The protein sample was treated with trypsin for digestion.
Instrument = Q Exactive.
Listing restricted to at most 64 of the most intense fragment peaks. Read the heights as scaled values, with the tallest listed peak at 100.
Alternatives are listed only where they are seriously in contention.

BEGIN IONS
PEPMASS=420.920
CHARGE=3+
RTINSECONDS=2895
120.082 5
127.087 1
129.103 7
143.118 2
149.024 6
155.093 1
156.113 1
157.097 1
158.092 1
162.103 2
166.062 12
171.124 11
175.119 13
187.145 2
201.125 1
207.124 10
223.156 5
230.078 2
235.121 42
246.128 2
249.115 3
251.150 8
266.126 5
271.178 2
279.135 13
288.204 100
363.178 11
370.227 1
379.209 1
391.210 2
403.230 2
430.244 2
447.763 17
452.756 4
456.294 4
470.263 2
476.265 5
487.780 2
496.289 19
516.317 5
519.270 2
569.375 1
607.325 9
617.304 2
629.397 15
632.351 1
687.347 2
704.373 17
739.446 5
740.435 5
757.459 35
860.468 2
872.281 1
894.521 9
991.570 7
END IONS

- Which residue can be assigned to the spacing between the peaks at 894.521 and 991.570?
  The difference is 97.049, which corresponds to proline (P), residue mass 97.053.

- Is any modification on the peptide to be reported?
  No.

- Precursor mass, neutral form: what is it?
  Computed: 1259.738 Da. Method: (m/z − 1.00728) × 3.

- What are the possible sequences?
  LGVPHQIIDIR
Estimated confidence: very strong

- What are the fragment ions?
  129.103 = internal GV-CO; 143.118 = a2; 157.097 = internal GV; 158.092 = y1-NH3; 175.119 = y1; 207.124 = internal PH-CO; 235.121 = internal PH; 266.126 = internal HQ; 271.178 = y2-NH3; 288.204 = y2; 363.178 = internal PHQ; 370.227 = y6-H2O++; 379.209 = internal HQI; 391.210 = internal GVPH; 403.230 = y3; 447.763 = y7++; 470.263 = internal QIID; 476.265 = internal PHQI; 487.780 = y8-NH3++; 496.289 = y8++; 516.317 = y4; 629.397 = y5; 632.351 = b6; 704.373 = internal PHQIID; 739.446 = y6-H2O; 740.435 = y6-NH3; 757.459 = y6; 894.521 = y7; 991.570 = y8

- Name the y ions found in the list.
  y1, y2, y3, y4, y5, y6, y7 and y8.